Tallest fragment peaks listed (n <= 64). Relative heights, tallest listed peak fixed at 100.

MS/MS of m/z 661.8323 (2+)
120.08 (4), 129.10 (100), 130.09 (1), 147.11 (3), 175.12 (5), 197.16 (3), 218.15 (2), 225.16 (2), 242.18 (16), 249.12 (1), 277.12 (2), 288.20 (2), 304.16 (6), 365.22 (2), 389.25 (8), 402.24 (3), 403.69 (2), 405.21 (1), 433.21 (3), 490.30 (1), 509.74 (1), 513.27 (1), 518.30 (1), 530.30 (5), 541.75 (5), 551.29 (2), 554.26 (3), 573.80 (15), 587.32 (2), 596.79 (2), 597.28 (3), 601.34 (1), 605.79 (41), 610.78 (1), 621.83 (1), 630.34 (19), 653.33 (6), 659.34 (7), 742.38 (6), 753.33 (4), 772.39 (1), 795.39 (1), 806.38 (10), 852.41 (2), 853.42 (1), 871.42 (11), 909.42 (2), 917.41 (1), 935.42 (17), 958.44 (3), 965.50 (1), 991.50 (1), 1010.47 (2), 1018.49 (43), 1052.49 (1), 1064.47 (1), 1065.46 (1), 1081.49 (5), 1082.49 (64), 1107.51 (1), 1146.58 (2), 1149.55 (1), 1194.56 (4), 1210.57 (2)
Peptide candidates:
  KLNDVSDADFAK [strong, 90%]
Chemical formula: C57H91N15O21; Theoretical neutral mass: 1321.6514 Da; Explained intensity: 32%; Bonds covered: 8 of 11; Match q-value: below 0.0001; Protein match: Ubiquitin carboxyl-terminal hydrolase 7 (math-33, Q7JKC3); Observed mass: 1321.650 Da; Residues whose order the peaks leave open: N3-D4, S6-D7, A8-D9
Fragment matches:
129.10,y1-H2O
242.18,b2
653.33,prec-NH3++
1194.56,y11
753.33,y7
120.08,imm F
958.44,b9
147.11,y1
225.16,b2-NH3
218.15,y2
365.22,y3
551.29,y5
852.41,y8
130.09,y1-NH3
772.39,b7

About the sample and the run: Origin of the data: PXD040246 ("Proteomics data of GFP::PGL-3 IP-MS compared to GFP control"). The sample analysed here came from Caenorhabditis elegans. Sample conditions: material: embryos; treatment: heat stress (26 °C); extract: GFP-Trap immunoprecipitation. The protease used was trypsin. Tandem mass spectra were obtained on Orbitrap Exploris 480 by means of HCD fragmentation.